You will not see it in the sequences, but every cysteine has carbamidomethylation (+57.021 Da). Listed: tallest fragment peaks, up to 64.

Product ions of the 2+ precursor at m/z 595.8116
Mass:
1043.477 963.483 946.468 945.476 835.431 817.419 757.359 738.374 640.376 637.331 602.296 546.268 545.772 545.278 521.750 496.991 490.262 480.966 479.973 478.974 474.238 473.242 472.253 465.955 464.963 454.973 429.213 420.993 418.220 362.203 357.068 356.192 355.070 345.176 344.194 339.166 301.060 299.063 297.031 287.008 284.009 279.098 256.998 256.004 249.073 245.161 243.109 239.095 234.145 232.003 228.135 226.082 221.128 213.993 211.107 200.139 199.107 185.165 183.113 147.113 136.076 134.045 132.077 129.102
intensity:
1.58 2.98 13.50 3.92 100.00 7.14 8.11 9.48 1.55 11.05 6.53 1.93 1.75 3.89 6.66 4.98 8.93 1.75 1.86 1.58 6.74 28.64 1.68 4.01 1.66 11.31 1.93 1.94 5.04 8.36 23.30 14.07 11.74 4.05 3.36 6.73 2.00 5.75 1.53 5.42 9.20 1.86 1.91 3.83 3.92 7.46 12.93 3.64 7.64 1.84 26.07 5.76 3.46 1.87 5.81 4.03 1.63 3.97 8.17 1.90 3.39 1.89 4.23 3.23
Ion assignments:
- 147.113: y1 +K
- 234.145: y2 +S
- 362.203: y3 +Q
- 490.262: y4 +Q
- 637.331: y5 +F
- 738.374: y6 +T
- 835.431: y7 +P
- 418.220: y7 2+
- 963.483: y8 +Q
- 228.135: b2 +LN
- 356.192: b3 +Q
- 129.102: y1-H2O
- 344.194: y3-H2O
- 345.176: y3-NH3
- 472.253: y4-H2O
- 817.419: y7-H2O
- 945.476: y8-H2O
- 946.468: y8-NH3
- 211.107: b2-NH3
- 339.166: b3-NH3
- 200.139: a2
- 199.107: internal PT
- 243.109: internal NQ
- 474.238: internal QPTF
- 602.296: internal PTFQQ
Plausible peptides:
1. LNQPTFQQSK (99%)
Formula: C52H83N15O17
Error: -0.4 ppm
Intensity explained: 58%
Bonds covered: 8 of 9
Protein match: CCR4-NOT transcription complex subunit 1 (CNOT1, A5YKK6)
Species: Homo sapiens
Residues the ladder does not order: L1-N2

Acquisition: Sampled organism(s): Homo sapiens. Fragmented using HCD.